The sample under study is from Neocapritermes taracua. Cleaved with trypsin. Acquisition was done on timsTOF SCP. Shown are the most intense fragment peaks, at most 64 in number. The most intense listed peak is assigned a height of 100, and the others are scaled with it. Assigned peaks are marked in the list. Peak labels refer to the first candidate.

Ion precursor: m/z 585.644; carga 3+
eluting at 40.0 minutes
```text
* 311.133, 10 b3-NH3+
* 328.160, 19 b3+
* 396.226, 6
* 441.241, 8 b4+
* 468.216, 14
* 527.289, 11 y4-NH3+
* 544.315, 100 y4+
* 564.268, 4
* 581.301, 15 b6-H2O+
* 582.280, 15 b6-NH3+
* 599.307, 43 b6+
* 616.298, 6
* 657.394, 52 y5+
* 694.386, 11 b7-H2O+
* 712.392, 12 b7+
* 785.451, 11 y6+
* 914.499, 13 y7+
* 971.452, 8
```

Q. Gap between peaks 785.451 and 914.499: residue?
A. The distance between the peaks is 129.048, which fits the residue mass of glutamate (E), 129.043.

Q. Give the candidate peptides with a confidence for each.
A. QAQISALEEQLQQIR
Confidence: confident, 99%
Not ruled out: none